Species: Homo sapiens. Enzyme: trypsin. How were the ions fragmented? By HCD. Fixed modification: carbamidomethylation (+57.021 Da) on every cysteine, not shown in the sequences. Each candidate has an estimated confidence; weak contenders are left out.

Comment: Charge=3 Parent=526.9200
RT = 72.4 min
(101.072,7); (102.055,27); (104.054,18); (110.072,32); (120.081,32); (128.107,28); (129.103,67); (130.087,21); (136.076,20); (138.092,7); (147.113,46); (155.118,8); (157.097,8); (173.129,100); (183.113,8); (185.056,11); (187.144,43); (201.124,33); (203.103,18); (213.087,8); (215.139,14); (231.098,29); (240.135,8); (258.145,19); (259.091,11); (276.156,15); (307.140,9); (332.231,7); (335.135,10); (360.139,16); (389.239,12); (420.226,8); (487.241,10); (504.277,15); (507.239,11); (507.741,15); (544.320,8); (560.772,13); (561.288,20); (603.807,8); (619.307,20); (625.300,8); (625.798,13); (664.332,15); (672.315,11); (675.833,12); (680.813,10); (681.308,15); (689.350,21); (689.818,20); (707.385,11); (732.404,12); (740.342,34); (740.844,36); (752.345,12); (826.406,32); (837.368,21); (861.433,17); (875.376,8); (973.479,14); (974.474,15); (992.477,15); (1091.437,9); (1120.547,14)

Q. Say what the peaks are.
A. immonium Q (101.072); immonium E (102.055); immonium H (110.072); immonium F (120.081); y(1)-H2O (129.103); y(1)-NH3 (130.087); y(1) (147.113); a(2) (173.129); b(2)-H2O (183.113); b(2) (201.124); internal-TE-CO (203.103); internal-TE-H2O (213.087); internal-TE (231.098); y(2)-H2O (258.145); internal-EE (259.091); y(2) (276.156); internal-TEE (360.139); y(3) (389.239); y(8) 2+ (487.241); y(9) 2+ (560.772); y(5) (561.288); y(10) 2+ (625.300); y(6)-NH3 (672.315); y(11)-H2O 2+ (680.813); y(11)-NH3 2+ (681.308); y(6) (689.350); y(11) 2+ (689.818); y(12) 2+ (740.342); y(12) 2+ isotope (740.844); y(7) (826.406); y(8) (973.479); y(8) isotope (974.474); y(9) (1120.547)

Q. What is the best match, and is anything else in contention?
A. VTEEFFHQGDIEK
Estimated confidence: confident

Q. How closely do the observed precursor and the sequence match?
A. Theoretical m/z 526.9193; mass error +1.3 ppm.